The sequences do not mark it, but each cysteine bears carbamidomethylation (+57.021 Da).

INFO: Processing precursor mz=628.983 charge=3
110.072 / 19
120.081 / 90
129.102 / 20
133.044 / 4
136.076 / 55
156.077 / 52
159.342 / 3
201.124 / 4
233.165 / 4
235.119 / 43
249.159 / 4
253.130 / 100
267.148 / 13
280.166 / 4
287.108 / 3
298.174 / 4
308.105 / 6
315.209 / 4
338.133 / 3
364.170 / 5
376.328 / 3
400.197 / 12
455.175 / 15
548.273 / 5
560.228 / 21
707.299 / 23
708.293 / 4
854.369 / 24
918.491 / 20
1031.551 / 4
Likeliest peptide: LKEPISSYIFFCFPH (99%)
Modifications: only the fixed ones
Monoisotopic mass: 1883.9280 Da
Intensity explained: 88%
Protein match: Osteomodulin (OMD, Q99983)
Location: 342-356
Taxon: Homo sapiens
Measured neutral mass: 1883.927 Da
Annotation:
156.08  y1
253.13  y2
400.20  y3
560.23  y4
707.30  y5
854.37  y6
918.49  b8
235.12  y2-H2O
201.12  IS internal
280.17  PIS-H2O internal
298.17  PIS internal
308.11  FC internal
338.13  SSY internal
455.18  FFC internal
548.27  PISSY internal
110.07  immonium H
120.08  immonium F
133.04  immonium C(cam)
136.08  immonium Y

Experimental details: Sample from Homo sapiens. Experimental condition: material: cerebrospinal fluid; method: label-free nanoLC-MS/MS, Q Exactive DDA Top12. Fragmentation technique: HCD.